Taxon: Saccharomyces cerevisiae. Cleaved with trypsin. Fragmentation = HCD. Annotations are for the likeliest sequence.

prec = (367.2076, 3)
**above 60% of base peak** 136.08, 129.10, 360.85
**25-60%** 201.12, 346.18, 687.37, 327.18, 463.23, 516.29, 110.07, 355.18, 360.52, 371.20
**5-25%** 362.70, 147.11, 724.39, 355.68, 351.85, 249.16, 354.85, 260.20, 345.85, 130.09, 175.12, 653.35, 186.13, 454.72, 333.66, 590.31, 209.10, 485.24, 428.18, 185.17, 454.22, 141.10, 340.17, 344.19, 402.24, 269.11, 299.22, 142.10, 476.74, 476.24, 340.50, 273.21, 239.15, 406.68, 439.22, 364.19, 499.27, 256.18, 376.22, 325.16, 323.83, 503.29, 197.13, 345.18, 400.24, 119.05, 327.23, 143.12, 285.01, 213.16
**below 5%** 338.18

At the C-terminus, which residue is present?
R, that is, arginine.

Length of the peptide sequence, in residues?
The peptide has 9 residues.

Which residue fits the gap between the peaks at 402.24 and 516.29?
Delta = 114.05; match: asparagine (N) (residue mass 114.04).

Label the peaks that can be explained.
175.12  y1 +R
402.24  y3 +IN
516.29  y4 +N
653.35  y5 +H
327.18  y5²⁺
724.39  y6 +A
362.70  y6²⁺
376.22  b3 +YLV
499.27  y4-NH3
249.16  a2
110.07  imm. H
136.08  imm. Y

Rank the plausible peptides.
- YLVAHNINR (95%)

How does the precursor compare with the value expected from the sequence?
Using the theoretical m/z of 367.2051, one obtains an error of +6.8 ppm.

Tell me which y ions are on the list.
y1, y3, y4, y5 and y6.

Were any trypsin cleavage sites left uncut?
Zero.

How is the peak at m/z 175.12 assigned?
The ion y1 accounts for m/z 175.12: the last residue (R), charge 1+.